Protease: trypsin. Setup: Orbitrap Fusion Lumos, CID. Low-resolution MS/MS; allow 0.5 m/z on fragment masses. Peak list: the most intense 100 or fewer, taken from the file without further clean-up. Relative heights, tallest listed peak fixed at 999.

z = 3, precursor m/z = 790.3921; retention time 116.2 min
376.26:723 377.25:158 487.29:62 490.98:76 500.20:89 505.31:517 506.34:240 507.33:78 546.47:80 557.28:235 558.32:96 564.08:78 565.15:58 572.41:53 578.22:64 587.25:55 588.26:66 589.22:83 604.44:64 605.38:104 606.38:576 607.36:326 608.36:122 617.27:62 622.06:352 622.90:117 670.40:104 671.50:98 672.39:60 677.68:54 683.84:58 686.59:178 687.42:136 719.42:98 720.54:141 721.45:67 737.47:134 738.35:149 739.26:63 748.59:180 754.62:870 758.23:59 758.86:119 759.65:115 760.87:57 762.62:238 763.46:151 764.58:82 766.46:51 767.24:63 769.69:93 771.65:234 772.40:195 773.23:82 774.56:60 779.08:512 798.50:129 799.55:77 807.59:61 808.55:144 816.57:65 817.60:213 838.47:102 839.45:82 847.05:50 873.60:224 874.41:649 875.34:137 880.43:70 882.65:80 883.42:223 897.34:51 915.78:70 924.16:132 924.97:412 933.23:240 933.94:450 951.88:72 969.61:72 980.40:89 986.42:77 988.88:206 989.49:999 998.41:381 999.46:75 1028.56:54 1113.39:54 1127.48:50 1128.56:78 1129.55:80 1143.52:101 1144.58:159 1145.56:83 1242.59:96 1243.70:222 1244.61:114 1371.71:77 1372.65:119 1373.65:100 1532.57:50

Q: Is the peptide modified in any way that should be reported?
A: Yes. Modification(s): a TMT 6/10/11-plex tag on the N-terminus, carbamidomethylation on C11 and a TMT 6/10/11-plex tag on K16.

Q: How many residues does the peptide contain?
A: Residues: 16.

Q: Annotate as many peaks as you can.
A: 376.26 y1, 377.25 y1 13C, 487.29 y2-18, 505.31 y2, 557.28 b3, 558.32 b3 13C, 572.41 b8^2, 588.26 y3-18, 606.38 y3, 622.06 b9^2, 670.40 b4, 686.59 b10^2, 719.42 y4-18, 737.47 y4, 766.46 b11^2, 798.50 b5, 799.55 b5 13C, 838.47 y5, 873.60 b13-18^2, 882.65 b13^2, 933.23 b14^2, 998.41 y6, 999.46 y6 13C, 1028.56 b7, 1127.48 y7, 1143.52 b8, 1242.59 b9, 1371.71 b10

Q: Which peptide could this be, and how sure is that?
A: (tmt)-DVILQDDDVEC(cam)TMTEK(tmt), almost certain

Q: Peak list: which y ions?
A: y1, y2, y3, y4, y5, y6 and y7.